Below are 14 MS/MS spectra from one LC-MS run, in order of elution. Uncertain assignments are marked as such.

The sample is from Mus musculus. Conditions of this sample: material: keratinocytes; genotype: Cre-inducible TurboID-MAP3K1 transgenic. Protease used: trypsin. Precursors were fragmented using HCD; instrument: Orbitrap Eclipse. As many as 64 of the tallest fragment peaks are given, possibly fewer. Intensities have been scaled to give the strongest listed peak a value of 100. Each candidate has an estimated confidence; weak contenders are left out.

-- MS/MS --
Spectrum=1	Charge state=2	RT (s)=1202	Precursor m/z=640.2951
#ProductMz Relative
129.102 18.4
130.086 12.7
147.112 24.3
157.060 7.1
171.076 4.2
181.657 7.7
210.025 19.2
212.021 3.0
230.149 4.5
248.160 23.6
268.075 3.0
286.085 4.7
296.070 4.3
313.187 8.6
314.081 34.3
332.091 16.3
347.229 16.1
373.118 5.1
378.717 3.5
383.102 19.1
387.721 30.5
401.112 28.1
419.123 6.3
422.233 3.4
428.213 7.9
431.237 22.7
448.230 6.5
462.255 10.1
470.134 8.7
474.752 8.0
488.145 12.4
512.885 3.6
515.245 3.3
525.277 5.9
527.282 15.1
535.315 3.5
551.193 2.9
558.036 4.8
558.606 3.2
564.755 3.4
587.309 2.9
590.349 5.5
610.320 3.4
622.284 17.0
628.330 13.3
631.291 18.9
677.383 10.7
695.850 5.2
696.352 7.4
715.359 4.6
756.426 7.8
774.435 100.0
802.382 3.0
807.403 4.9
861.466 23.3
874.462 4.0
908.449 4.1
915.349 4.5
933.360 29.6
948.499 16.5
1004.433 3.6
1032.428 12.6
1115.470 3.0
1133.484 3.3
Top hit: C(pyrocam)STSSPSKDVTK
Probability: 75%
Peaks accounted for: [(147.112, "y1"), (248.160, "y2"), (347.229, "y3"), (462.255, "y4"), (590.349, "y5"), (677.383, "y6"), (774.435, "y7"), (387.721, "y7 2+"), (861.466, "y8"), (431.237, "y8 2+"), (948.499, "y9"), (474.752, "y9 2+"), (525.277, "y10 2+"), (332.091, "b3"), (419.123, "b4"), (933.360, "b9"), (1032.428, "b10"), (1133.484, "b11"), (129.102, "y1-H2O"), (130.086, "y1-NH3"), (230.149, "y2-H2O"), (756.426, "y7-H2O"), (378.717, "y7-H2O 2+"), (422.233, "y8-H2O 2+"), (314.081, "b3-H2O"), (401.112, "b4-H2O"), (488.145, "b5-H2O"), (915.349, "b9-H2O"), (1115.470, "b11-H2O"), (1004.433, "a10"), (631.291, "prec-H2O 2+"), (313.187, "internal PSK"), (428.213, "internal PSKD"), (527.282, "internal PSKDV"), (628.330, "internal PSKDVT")]

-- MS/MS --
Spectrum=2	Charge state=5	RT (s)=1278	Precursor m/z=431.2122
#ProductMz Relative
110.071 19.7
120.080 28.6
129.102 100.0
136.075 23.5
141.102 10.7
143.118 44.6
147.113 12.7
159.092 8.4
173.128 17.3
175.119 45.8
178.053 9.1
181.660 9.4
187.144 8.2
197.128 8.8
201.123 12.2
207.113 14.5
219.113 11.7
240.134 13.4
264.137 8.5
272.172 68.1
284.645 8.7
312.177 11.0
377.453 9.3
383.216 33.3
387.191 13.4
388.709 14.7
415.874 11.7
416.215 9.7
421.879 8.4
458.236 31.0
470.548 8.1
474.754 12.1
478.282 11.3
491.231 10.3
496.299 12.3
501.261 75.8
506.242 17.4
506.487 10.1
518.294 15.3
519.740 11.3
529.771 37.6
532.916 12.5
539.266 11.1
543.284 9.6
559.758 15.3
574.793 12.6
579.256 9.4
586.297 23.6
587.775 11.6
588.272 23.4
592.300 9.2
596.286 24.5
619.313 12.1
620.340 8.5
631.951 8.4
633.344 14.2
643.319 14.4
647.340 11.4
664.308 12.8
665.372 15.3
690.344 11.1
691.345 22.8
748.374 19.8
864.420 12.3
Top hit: IKEWYEKHGNSH(cam)QGEPR
Probability: 55%
Alternative assignments: (cam)-IKEWYEKHGNSHQGEPR - 5%
Peaks accounted for (top candidate): [(175.119, "y1"), (272.172, "y2"), (458.236, "y4"), (586.297, "y5"), (491.231, "y8 2+"), (519.740, "y9 2+"), (588.272, "y10 2+"), (643.319, "b10 2+"), (284.645, "y5-H2O 2+"), (579.256, "y10-H2O 2+"), (110.071, "imm. H"), (136.075, "imm. Y"), (159.092, "imm. W")]

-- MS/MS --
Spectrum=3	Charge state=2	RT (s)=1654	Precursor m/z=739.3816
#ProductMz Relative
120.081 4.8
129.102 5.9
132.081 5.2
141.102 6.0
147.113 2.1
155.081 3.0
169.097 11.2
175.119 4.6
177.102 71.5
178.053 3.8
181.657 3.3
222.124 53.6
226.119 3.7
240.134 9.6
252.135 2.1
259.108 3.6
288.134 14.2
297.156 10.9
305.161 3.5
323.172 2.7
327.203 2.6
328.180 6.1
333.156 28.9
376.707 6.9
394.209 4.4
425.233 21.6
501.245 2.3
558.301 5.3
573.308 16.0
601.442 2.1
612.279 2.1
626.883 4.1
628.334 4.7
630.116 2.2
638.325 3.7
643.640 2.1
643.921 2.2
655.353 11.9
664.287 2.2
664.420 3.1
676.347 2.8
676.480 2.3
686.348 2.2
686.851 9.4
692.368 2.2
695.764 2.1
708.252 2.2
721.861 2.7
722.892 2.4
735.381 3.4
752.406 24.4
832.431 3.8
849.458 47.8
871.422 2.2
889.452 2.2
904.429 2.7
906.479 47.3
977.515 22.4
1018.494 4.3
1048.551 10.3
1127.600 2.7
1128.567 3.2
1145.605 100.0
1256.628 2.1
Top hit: (cam)-FQPAAGPPPPGAASR
Probability: 70%
Peaks accounted for: [(175.119, "y1"), (558.301, "y6"), (655.353, "y7"), (328.180, "y7 2+"), (752.406, "y8"), (376.707, "y8 2+"), (849.458, "y9"), (425.233, "y9 2+"), (906.479, "y10"), (977.515, "y11"), (1048.551, "y12"), (1145.605, "y13"), (573.308, "y13 2+"), (333.156, "b2"), (501.245, "b4"), (638.325, "y7-NH3"), (735.381, "y8-NH3"), (832.431, "y9-NH3"), (889.452, "y10-NH3"), (1127.600, "y13-H2O"), (1256.628, "y14-NH3"), (628.334, "y14-H2O 2+"), (612.279, "b6-NH3"), (177.102, "a1"), (305.161, "a2"), (141.102, "internal PA-CO"), (155.081, "internal GP"), (169.097, "internal PA"), (226.119, "internal QP"), (240.134, "internal PAA"), (252.135, "internal GPP"), (297.156, "internal QPA"), (323.172, "internal AGPP"), (394.209, "internal PAAGP"), (120.081, "imm. F")]

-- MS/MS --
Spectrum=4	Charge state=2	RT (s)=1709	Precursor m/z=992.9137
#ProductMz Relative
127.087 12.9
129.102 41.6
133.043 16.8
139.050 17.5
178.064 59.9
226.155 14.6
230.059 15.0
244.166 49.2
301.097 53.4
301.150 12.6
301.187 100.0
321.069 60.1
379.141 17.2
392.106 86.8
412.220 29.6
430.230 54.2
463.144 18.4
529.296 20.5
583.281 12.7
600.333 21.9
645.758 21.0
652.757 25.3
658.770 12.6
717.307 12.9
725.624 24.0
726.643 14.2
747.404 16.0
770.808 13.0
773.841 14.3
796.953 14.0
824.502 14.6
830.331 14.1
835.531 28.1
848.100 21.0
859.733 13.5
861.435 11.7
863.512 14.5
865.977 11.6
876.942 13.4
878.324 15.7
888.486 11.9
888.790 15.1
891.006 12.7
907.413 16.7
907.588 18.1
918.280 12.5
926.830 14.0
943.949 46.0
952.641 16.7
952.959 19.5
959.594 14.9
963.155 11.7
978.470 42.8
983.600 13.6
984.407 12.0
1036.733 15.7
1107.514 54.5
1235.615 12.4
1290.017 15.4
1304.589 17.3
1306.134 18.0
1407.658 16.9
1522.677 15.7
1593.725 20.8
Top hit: C(cam)C(cam)AADD(cam)KEAC(cam)FAVEGPK
Probability: 85%
Monoisotopic mass: 1983.8125 Da
Peaks accounted for: [(244.166, "y2"), (301.187, "y3"), (430.230, "y4"), (529.296, "y5"), (600.333, "y6"), (747.404, "y7"), (978.470, "y9"), (1107.514, "y10"), (1235.615, "y11"), (1407.658, "y12"), (1522.677, "y13"), (1593.725, "y14"), (321.069, "b2"), (392.106, "b3"), (463.144, "b4"), (129.102, "y1-H2O"), (226.155, "y2-H2O"), (412.220, "y4-H2O"), (133.043, "a1"), (984.407, "prec-NH3 2+"), (301.150, "internal D(cam)K"), (379.141, "internal AC(cam)F")]

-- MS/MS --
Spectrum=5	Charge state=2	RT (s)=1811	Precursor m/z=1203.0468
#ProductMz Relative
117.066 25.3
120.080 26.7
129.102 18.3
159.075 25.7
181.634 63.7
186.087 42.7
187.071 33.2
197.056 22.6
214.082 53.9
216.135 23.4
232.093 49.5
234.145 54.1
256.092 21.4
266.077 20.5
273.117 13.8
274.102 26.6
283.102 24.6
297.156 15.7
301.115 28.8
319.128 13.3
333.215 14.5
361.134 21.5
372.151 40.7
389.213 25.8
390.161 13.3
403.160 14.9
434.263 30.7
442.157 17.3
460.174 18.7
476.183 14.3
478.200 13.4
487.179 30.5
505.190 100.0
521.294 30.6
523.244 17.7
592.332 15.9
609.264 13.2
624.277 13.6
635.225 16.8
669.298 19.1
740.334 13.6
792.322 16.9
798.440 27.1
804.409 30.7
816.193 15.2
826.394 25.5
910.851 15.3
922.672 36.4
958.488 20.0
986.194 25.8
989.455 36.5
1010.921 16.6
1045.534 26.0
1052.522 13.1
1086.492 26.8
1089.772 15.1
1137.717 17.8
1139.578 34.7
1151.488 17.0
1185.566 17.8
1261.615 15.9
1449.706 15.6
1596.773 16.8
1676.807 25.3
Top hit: (cam)-SSSADFGTFSTSQSHQTASTVSK
Probability: 75%
Peaks accounted for: [(234.145, "y2"), (333.215, "y3"), (434.263, "y4"), (521.294, "y5"), (592.332, "y6"), (958.488, "y9"), (1045.534, "y10"), (232.093, "b2"), (319.128, "b3"), (390.161, "b4"), (505.190, "b5"), (1086.492, "b21 2+"), (129.102, "y1-H2O"), (216.135, "y2-H2O"), (804.409, "y8-NH3"), (214.082, "b2-H2O"), (301.115, "b3-H2O"), (372.151, "b4-H2O"), (487.179, "b5-H2O"), (792.322, "b8-H2O"), (117.066, "a1"), (159.075, "internal SA"), (187.071, "internal AD"), (256.092, "internal SAD-H2O"), (274.102, "internal SAD"), (361.134, "internal SSAD"), (120.080, "imm. F")]

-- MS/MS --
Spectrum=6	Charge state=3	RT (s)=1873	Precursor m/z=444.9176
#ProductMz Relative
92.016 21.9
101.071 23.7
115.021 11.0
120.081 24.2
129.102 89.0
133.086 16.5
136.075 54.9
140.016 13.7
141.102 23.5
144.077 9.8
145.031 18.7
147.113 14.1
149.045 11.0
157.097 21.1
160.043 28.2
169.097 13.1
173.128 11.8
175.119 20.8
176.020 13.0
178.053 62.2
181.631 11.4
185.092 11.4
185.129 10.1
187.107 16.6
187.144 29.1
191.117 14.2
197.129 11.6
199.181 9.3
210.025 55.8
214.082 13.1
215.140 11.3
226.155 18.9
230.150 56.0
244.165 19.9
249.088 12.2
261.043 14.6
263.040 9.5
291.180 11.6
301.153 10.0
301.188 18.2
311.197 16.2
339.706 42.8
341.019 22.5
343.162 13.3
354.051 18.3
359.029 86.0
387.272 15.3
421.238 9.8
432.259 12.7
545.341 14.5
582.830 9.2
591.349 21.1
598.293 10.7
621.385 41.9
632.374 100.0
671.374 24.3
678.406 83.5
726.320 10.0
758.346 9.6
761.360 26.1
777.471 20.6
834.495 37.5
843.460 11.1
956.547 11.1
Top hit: APSSGVGVPH(cam)VLR
Probability: 90%
Monoisotopic mass: 1331.7310 Da
Peaks accounted for: [(175.119, "y1"), (387.272, "y3"), (291.180, "y4 2+"), (678.406, "y5"), (339.706, "y5 2+"), (777.471, "y6"), (834.495, "y7"), (582.830, "y11 2+"), (421.238, "y12 3+"), (169.097, "b2"), (343.162, "b4"), (141.102, "a2")]

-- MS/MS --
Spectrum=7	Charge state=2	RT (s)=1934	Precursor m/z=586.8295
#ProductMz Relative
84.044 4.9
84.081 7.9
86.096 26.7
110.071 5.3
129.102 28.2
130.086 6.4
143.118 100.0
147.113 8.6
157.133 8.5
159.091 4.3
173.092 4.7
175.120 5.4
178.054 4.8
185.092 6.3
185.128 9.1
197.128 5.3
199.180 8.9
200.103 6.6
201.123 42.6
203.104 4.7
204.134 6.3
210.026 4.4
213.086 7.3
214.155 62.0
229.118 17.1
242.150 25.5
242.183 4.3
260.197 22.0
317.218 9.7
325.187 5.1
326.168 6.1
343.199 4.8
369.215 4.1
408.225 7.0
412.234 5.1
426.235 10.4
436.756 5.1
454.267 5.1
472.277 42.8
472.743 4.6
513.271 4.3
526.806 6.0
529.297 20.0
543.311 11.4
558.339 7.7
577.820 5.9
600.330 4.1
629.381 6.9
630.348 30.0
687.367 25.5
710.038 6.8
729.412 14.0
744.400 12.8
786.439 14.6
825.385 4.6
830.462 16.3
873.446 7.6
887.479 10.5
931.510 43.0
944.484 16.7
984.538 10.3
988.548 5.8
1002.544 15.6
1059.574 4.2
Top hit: (cam)-LATTVSAPDLK
Probability: 70%
Peaks accounted for: [(147.113, "y1"), (260.197, "y2"), (472.277, "y4"), (729.412, "y7"), (830.462, "y8"), (931.510, "y9"), (1002.544, "y10"), (242.150, "b2"), (343.199, "b3"), (543.311, "b5"), (630.348, "b6"), (129.102, "y1-H2O"), (130.086, "y1-NH3"), (454.267, "y4-H2O"), (984.538, "y10-H2O"), (325.187, "b3-H2O"), (426.235, "b4-H2O"), (143.118, "a1"), (214.155, "a2"), (577.820, "prec-H2O 2+"), (173.092, "internal AT"), (185.092, "internal PD-CO"), (201.123, "internal TV"), (203.104, "internal TT"), (213.086, "internal PD"), (229.118, "internal DL"), (326.168, "internal PDL"), (84.081, "imm. K-NH3"), (86.096, "imm. L/I")]

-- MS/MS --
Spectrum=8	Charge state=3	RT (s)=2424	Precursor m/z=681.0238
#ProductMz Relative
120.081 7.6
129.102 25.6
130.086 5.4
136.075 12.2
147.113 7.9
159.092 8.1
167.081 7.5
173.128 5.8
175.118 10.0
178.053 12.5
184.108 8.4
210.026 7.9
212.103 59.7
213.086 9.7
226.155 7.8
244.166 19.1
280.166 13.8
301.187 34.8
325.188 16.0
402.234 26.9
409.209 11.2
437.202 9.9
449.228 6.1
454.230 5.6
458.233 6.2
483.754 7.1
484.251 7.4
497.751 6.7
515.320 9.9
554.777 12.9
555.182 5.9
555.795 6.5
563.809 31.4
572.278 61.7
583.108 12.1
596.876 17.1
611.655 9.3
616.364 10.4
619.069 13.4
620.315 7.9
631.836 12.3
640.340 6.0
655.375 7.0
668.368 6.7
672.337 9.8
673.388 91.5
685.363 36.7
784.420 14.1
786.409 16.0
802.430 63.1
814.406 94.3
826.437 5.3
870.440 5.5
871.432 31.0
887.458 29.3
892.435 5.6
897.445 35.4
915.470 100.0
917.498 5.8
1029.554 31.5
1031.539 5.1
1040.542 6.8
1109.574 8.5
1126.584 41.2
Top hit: (cam)-GSRVDIETPNLEGTLTGPK
Probability: 50%
Alternative assignments: GSRVD(cam)IETPNLEGTLTGPK - 20%
Peaks accounted for (top candidate): [(147.113, "y1"), (244.166, "y2"), (301.187, "y3"), (402.234, "y4"), (515.320, "y5"), (616.364, "y6"), (673.388, "y7"), (802.430, "y8"), (1029.554, "y10"), (563.809, "y11 2+"), (572.278, "b5"), (685.363, "b6"), (814.406, "b7"), (458.233, "b8 2+"), (620.315, "b11 2+"), (129.102, "y1-H2O"), (130.086, "y1-NH3"), (226.155, "y2-H2O"), (655.375, "y7-H2O"), (784.420, "y8-H2O"), (1109.574, "y11-NH3"), (897.445, "b8-H2O"), (449.228, "b8-H2O 2+"), (497.751, "b9-H2O 2+"), (554.777, "b10-H2O 2+"), (786.409, "a7"), (184.108, "internal PN-CO"), (212.103, "internal PN"), (325.188, "internal PNL"), (454.230, "internal PNLE")]

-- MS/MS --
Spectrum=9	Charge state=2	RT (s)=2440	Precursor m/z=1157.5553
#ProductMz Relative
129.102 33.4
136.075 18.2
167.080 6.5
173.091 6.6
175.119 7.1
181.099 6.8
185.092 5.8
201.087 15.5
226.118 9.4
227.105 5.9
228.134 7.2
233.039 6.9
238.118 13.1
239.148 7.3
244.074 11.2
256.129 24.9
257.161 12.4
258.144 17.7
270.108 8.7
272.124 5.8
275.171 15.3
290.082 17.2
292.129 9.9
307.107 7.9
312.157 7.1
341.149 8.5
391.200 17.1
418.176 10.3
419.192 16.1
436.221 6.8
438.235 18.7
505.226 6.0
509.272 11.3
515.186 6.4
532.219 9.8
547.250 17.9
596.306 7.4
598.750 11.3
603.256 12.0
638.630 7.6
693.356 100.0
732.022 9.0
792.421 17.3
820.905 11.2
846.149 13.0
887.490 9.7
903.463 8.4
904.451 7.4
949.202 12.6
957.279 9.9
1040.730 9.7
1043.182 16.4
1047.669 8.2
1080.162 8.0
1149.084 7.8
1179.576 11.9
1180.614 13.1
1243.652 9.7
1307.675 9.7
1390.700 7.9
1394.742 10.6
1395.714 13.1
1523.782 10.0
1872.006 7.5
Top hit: (carb)-MDKNASTFEEVVQVPSAYQK
Probability: 85%
Monoisotopic mass: 2313.0947 Da
Peaks accounted for: [(275.171, "y2"), (438.235, "y3"), (509.272, "y4"), (596.306, "y5"), (693.356, "y6"), (792.421, "y7"), (1523.782, "y13"), (290.082, "b2"), (418.176, "b3"), (532.219, "b4"), (603.256, "b5"), (598.750, "b10 2+"), (129.102, "y1-H2O"), (257.161, "y2-H2O"), (258.144, "y2-NH3"), (903.463, "y8-NH3"), (238.118, "internal PSA-H2O"), (256.129, "internal PSA"), (419.192, "internal PSAY"), (505.226, "internal FEEV"), (547.250, "internal PSAYQ"), (136.075, "imm. Y")]

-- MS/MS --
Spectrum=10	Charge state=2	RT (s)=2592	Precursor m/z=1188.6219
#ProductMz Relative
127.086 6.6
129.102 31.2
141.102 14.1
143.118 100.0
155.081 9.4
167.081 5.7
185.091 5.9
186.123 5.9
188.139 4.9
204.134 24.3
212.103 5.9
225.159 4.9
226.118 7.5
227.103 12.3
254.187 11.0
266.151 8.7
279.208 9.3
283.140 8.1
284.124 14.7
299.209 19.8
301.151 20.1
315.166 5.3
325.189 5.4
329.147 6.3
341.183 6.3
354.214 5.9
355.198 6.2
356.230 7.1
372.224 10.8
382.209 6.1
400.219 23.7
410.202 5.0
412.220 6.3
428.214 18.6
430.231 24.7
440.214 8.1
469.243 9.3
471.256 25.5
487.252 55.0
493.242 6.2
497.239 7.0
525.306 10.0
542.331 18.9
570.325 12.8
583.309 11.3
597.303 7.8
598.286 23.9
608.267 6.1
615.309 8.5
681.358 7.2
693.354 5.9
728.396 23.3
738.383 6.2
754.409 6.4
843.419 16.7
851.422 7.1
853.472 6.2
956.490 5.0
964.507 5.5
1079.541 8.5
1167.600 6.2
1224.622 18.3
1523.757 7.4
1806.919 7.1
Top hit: (cam)-IKGDVPSVGLEGPNIDLQGPEGK
Probability: 60%
Alternative assignments: IK(cam)GDVPSVGLEGPNIDLQGPEGK - 10%
Peaks accounted for (top candidate): [(204.134, "y2"), (430.231, "y4"), (487.252, "y5"), (615.309, "y6"), (728.396, "y7"), (843.419, "y8"), (1167.600, "y11"), (1224.622, "y12"), (1523.757, "y15"), (1806.919, "y18"), (299.209, "b2"), (356.230, "b3"), (471.256, "b4"), (570.325, "b5"), (754.409, "b7"), (853.472, "b8"), (129.102, "y1-H2O"), (186.123, "y2-H2O"), (315.166, "y3-H2O"), (412.220, "y4-H2O"), (469.243, "y5-H2O"), (597.303, "y6-H2O"), (598.286, "y6-NH3"), (143.118, "a1"), (542.331, "a5"), (127.086, "internal GP-CO"), (155.081, "internal GP"), (167.081, "internal PS-H2O"), (185.091, "internal PS"), (212.103, "internal PN"), (227.103, "internal PE"), (283.140, "internal QGP"), (284.124, "internal EGP"), (301.151, "internal KGD"), (325.189, "internal PNI"), (341.183, "internal PSVG"), (382.209, "internal GPNI"), (400.219, "internal KGDV"), (440.214, "internal PNID"), (583.309, "internal PSVGLE"), (681.358, "internal PNIDLQ")]

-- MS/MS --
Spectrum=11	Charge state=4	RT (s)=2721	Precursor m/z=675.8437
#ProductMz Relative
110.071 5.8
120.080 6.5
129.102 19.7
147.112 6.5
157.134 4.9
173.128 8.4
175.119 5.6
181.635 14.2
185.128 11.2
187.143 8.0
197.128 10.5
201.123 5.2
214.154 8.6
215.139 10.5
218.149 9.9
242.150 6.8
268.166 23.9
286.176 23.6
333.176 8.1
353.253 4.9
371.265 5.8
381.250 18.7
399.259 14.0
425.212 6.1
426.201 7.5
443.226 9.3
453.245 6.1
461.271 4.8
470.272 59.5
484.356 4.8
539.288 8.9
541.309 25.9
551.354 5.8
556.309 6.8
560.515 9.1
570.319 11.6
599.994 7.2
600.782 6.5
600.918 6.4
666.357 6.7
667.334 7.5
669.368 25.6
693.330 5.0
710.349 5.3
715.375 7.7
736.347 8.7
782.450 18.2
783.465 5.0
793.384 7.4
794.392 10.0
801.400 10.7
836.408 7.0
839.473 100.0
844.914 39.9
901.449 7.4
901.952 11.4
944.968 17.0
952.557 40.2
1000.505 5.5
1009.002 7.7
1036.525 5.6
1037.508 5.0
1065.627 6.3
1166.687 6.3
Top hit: QISNLQQSISD(cam)AEQRGENALKDAK
Probability: 65%
Alternative assignments: QISNLQQSISDAE(cam)QRGENALKDAK - 5%; QISNLQQSISDAEQRGE(cam)NALKDAK - 5%
Peaks accounted for (top candidate): [(147.112, "y1"), (218.149, "y2"), (333.176, "y3"), (461.271, "y4"), (715.375, "y13 2+"), (801.400, "y14 2+"), (844.914, "y15 2+"), (901.449, "y16 2+"), (944.968, "y17 2+"), (1009.002, "y18 2+"), (242.150, "b2"), (443.226, "b4"), (556.309, "b5"), (129.102, "y1-H2O"), (201.123, "y2-NH3"), (836.408, "y15-NH3 2+"), (425.212, "b4-H2O"), (426.201, "b4-NH3"), (539.288, "b5-NH3"), (666.357, "b6-H2O"), (667.334, "b6-NH3"), (214.154, "a2"), (901.952, "y16 2+ M+1")]

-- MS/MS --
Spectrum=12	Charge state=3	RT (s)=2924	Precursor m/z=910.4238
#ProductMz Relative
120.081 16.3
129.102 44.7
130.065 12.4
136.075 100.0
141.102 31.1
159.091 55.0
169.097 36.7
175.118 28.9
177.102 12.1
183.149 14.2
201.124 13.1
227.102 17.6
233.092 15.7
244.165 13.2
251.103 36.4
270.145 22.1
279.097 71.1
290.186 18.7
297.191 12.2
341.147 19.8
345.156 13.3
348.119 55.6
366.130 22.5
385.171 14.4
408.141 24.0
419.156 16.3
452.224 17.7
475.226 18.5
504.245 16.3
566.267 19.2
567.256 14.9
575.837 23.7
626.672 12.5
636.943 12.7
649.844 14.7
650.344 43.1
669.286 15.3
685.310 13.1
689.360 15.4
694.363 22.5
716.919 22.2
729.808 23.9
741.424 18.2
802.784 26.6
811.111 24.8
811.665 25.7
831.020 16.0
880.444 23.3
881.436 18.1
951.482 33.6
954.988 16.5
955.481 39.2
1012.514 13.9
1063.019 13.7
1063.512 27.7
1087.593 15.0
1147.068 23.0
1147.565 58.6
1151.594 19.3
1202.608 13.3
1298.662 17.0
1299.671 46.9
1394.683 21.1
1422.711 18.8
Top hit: YDSAPATDGS(fo)GTALGWTVAWKNNYR
Probability: 50%
Alternative assignments: YDSAPATDGSGT(fo)ALGWTVAWKNNYR - 25%; YDSAPAT(fo)DGSGTALGWTVAWKNNYR - 5%
Peaks accounted for (top candidate): [(175.118, "y1"), (452.224, "y3"), (566.267, "y4"), (694.363, "y5"), (880.444, "y6"), (951.482, "y7"), (1151.594, "y9"), (1394.683, "y11"), (1063.019, "y19 2+"), (1147.068, "y21 2+"), (279.097, "b2"), (366.130, "b3"), (348.119, "b3-H2O"), (419.156, "b4-H2O"), (251.103, "a2"), (270.145, "internal PAT"), (345.156, "internal GWT"), (385.171, "internal PATD"), (136.075, "imm. Y"), (159.091, "imm. W"), (1063.512, "y19 2+ M+1"), (1147.565, "y21 2+ M+1")]

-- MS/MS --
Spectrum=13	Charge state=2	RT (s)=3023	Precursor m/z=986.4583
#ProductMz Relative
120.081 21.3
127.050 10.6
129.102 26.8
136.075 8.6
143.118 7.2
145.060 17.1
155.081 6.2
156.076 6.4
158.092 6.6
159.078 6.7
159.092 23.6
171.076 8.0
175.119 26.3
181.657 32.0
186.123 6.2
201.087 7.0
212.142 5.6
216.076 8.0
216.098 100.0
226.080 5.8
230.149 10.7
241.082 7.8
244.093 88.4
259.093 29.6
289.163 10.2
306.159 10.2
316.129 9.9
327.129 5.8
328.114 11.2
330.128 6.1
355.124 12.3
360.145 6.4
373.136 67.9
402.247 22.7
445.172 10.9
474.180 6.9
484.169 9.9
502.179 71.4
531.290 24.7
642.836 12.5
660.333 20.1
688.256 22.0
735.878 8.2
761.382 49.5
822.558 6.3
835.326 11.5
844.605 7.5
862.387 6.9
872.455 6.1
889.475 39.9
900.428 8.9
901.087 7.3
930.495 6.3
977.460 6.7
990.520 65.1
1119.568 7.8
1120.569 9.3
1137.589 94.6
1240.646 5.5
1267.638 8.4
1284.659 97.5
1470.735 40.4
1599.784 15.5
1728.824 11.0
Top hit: (cam)-DAEEWFFTKTEELNR
Probability: 70%
Alternative assignments: D(cam)AEEWFFTKTEELNR - 15%
Peaks accounted for (top candidate): [(175.119, "y1"), (289.163, "y2"), (402.247, "y3"), (531.290, "y4"), (660.333, "y5"), (761.382, "y6"), (889.475, "y7"), (990.520, "y8"), (1137.589, "y9"), (1284.659, "y10"), (642.836, "y10 2+"), (1470.735, "y11"), (735.878, "y11 2+"), (1599.784, "y12"), (1728.824, "y13"), (900.428, "y14 2+"), (244.093, "b2"), (373.136, "b3"), (502.179, "b4"), (688.256, "b5"), (835.326, "b6"), (158.092, "y1-NH3"), (872.455, "y7-NH3"), (1119.568, "y9-H2O"), (1120.569, "y9-NH3"), (1267.638, "y10-NH3"), (226.080, "b2-H2O"), (355.124, "b3-H2O"), (484.169, "b4-H2O"), (145.060, "a1"), (216.098, "a2"), (474.180, "a4"), (977.460, "prec-H2O 2+"), (201.087, "internal AE"), (212.142, "internal TK-H2O"), (230.149, "internal TK"), (241.082, "internal EE-H2O"), (259.093, "internal EE"), (316.129, "internal EW"), (330.128, "internal AEE"), (445.172, "internal EEW"), (120.081, "imm. F"), (159.092, "imm. W")]

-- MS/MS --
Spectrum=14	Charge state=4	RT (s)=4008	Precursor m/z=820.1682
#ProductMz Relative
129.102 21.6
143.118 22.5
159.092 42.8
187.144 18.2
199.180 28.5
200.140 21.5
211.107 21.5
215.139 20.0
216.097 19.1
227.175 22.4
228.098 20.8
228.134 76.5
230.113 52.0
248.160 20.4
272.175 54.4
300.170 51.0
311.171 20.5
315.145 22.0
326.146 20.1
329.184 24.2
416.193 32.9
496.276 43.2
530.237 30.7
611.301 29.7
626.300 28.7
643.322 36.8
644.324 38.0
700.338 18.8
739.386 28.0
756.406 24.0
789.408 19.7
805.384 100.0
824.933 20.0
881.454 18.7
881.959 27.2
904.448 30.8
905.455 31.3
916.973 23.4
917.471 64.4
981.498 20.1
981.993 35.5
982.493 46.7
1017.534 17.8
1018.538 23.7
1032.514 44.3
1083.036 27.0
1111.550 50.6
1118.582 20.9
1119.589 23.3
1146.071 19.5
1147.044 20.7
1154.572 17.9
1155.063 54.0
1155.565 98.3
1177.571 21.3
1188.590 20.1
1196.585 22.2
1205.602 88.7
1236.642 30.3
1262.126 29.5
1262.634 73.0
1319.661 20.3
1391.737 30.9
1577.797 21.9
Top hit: none found